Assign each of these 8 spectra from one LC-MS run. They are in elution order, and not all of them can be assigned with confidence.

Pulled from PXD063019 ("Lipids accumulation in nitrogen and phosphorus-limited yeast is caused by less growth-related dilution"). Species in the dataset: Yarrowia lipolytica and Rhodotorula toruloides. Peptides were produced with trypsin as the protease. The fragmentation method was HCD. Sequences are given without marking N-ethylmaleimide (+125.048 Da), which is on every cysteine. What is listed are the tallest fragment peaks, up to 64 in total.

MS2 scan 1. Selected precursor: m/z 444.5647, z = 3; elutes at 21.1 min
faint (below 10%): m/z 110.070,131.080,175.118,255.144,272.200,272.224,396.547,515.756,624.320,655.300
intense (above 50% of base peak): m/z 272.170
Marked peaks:
imm H: 110.070
y1: 175.118
y12+++: 396.547
y5: 624.320
Match: SGT[-18.0106]PLAAGAPSHQR, probability 0.15; S[-18.0106]GTPLAAGAPSHQR, probability 0.10
The peaks do not settle the modification site.

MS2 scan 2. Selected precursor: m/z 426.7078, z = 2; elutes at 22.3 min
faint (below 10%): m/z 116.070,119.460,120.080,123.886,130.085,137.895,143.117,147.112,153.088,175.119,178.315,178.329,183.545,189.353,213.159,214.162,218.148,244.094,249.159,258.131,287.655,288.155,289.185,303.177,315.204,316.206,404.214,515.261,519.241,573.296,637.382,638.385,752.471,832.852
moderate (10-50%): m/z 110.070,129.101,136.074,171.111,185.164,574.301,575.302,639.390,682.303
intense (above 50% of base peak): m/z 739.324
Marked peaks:
y1-H2O: 129.101
y1-NH3: 130.085
imm Y: 136.074
a2: 143.117
y1: 147.112
b2: 171.111
y2: 218.148
y3: 289.185
y4: 404.214
y5: 519.241
y6: 682.303
y7: 739.324
Match: IGYDN[+0.9840]AAK, probability 0.99
Chemical formula: C37H57N9O14

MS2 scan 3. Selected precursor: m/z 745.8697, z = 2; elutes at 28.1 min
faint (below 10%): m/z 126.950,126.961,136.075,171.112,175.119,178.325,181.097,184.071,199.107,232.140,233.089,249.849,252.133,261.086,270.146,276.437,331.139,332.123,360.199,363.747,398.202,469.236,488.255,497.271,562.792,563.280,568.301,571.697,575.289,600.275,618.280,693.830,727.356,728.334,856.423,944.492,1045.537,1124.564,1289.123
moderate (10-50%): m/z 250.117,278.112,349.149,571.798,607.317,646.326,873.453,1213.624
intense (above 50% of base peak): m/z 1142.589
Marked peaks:
imm Y: 136.075
internal-VA: 171.112
y1: 175.119
internal-PT-H2O: 181.097
internal-PT: 199.107
y2: 232.140
a2: 250.117
internal-APT-H2O: 252.133
b2-NH3: 261.086
internal-APT: 270.146
b2: 278.112
b3-H2O: 331.139
b3-NH3: 332.123
b3: 349.149
y3: 360.199
internal-PTAQ: 398.202
y4: 488.255
internal-PTAQV: 497.271
y11-H2O++: 562.792
y11-NH3++: 563.280
y11++: 571.798
y5: 575.289
b6-H2O: 600.275
y12++: 607.317
y6: 646.326
b7-H2O: 728.334
y8-NH3: 856.423
y8: 873.453
y9: 944.492
y10: 1045.537
y11: 1142.589
y12: 1213.624
Match: NYAPTAQVASQQGR, probability 0.99
Chemical formula: C62H99N21O22

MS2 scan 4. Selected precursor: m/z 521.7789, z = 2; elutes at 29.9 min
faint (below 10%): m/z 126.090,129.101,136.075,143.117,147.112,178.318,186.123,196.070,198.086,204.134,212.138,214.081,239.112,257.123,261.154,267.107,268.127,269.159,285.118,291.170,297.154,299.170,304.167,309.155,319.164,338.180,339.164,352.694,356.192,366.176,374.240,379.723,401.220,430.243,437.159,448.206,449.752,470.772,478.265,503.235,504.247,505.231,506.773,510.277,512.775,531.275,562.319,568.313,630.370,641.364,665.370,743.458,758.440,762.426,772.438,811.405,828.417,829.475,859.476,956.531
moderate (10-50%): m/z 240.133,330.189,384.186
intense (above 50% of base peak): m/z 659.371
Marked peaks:
y1-H2O: 129.101
y1: 147.112
y2-H2O: 186.123
b3-H2O: 196.070
y2: 204.134
b3: 214.081
internal-S[-18.0106]AV: 240.133
a4: 257.123
y3: 261.154
b4-H2O: 267.107
b4: 285.118
y7++: 330.189
a5: 356.192
b5-H2O: 366.176
y4: 374.240
y8++: 379.723
b5: 384.186
y10++: 449.752
prec-H2O++: 512.775
y6: 562.319
y7-H2O: 641.364
y7: 659.371
y8: 758.440
y9: 829.475
Match: GSS[-18.0106]AVPSTLGGK, probability 0.75; GS[-18.0106]SAVPSTLGGK, probability 0.15
The peaks do not settle the modification site.

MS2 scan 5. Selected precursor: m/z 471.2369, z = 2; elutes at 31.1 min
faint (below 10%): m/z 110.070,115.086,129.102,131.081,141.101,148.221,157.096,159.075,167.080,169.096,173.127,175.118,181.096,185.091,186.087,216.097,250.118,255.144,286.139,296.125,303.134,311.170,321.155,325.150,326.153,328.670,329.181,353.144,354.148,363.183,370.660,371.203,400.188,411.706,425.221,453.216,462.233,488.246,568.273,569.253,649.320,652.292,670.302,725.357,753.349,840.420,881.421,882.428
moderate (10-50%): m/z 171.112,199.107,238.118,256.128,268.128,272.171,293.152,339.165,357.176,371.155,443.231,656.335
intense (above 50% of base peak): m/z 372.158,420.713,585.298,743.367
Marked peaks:
internal-SA-CO: 131.081
internal-AP-CO: 141.101
internal-PS-CO: 157.096
internal-SA: 159.075
internal-PS-H2O: 167.080
internal-AP: 169.096
a2: 171.112
y1: 175.118
b2-H2O: 181.096
internal-PS: 185.091
b2: 199.107
internal-PSA-H2O: 238.118
y2-NH3: 255.144
internal-PSA: 256.128
b3-H2O: 268.128
y2: 272.171
b3: 286.139
y5++: 293.152
y6++: 328.670
a4: 329.181
b4-H2O: 339.165
b4: 357.176
y7-H2O++: 363.183
y8-H2O++: 411.706
y8++: 420.713
prec-H2O++: 462.233
y4: 488.246
y5-NH3: 568.273
internal-PSAPSE: 569.253
y5: 585.298
b7-H2O: 652.292
y6: 656.335
b7: 670.302
y7-H2O: 725.357
y7: 743.367
y8: 840.420
Match: TPSAPSEPR, probability 0.99
Chemical formula: C39H64N12O15

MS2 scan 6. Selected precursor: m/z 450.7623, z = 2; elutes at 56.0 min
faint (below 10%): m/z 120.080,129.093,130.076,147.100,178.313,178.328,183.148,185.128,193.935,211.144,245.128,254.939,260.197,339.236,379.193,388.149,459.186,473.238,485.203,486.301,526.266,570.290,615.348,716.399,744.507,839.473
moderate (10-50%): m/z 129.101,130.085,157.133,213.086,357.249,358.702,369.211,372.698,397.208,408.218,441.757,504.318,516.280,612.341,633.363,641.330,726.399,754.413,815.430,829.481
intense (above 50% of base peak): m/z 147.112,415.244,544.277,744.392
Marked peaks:
imm F: 120.080
y1-H2O: 129.101
y1-NH3: 130.085
y1: 147.112
a2: 157.133
internal-PL-CO: 183.148
b2: 185.128
internal-PL: 211.144
internal-T[-18.0106]E: 213.086
internal-FP: 245.128
y2: 260.197
y3-H2O: 339.236
y3: 357.249
y6++: 358.702
a4: 369.211
b4-H2O: 379.193
b4: 397.208
y7++: 415.244
prec-H2O++: 441.757
internal-LT[-18.0106]EF: 473.238
y4: 504.318
a5: 516.280
b5-H2O: 526.266
b5: 544.277
y5-H2O: 615.348
y5: 633.363
b6: 641.330
y6: 716.399
b7: 754.413
y7: 829.481
Match: ALT[-18.0106]EFPLK, probability 0.85
Chemical formula: C44H69N9O11

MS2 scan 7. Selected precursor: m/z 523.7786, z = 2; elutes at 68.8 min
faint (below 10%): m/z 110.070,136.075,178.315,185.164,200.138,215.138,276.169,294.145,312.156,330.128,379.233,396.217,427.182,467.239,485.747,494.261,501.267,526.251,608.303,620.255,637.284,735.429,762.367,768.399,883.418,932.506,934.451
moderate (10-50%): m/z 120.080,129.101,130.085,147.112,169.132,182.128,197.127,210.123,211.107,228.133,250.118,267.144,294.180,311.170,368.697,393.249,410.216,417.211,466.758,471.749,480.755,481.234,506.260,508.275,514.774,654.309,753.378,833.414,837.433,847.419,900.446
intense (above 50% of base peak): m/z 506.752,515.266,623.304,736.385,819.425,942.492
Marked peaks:
imm F: 120.080
y1-H2O: 129.101
y1-NH3: 130.085
y1: 147.112
internal-LT[-18.0106]-CO: 169.132
internal-LT[-18.0106]: 197.127
a2: 200.138
b2-H2O: 210.123
b2-NH3: 211.107
b2: 228.133
y2-H2O: 276.169
b3-NH3: 294.145
y2: 294.180
b3: 311.170
y5++: 312.156
internal-DDV: 330.128
y6++: 368.697
y3: 393.249
y7++: 410.216
internal-T[-18.0106]IDD: 427.182
y8++: 466.758
y4: 508.275
prec-H2O++: 514.774
prec-NH3++: 515.266
y5: 623.304
b6-NH3: 637.284
b6: 654.309
y6: 736.385
b7: 753.378
y7: 819.425
b8-NH3: 883.418
b8: 900.446
y8: 932.506
Match: NLT[-18.0106]IDDVFK, probability 0.90
Chemical formula: C48H75N11O15

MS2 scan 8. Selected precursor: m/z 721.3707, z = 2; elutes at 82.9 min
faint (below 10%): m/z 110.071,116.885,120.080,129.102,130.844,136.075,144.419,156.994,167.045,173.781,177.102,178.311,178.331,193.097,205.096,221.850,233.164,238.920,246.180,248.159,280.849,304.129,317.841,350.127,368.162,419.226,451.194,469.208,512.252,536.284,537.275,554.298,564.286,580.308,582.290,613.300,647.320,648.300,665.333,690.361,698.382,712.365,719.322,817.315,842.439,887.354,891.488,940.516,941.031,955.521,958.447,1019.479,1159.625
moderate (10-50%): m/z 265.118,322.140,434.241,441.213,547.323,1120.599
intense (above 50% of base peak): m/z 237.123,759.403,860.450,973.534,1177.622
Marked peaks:
imm F: 120.080
y1-H2O: 129.102
imm Y: 136.075
internal-GF-CO: 177.102
internal-GF: 205.096
a2: 237.123
y2: 248.159
b2: 265.118
b3-H2O: 304.129
b3: 322.140
internal-YGF: 368.162
internal-GFLT: 419.226
y3: 434.241
a4: 441.213
b4-H2O: 451.194
b4: 469.208
internal-PDLW: 512.252
y4: 547.323
a5: 554.298
b5-H2O: 564.286
y10-H2O++: 580.308
b5: 582.290
internal-PDLWT: 613.300
b6-H2O: 665.333
prec-H2O++: 712.365
y6: 759.403
y7-H2O: 842.439
y7: 860.450
y8-H2O: 955.521
y8: 973.534
y9: 1120.599
y10: 1177.622
Match: TYGFLTPDLWTK, probability 0.99
Chemical formula: C70H100N14O19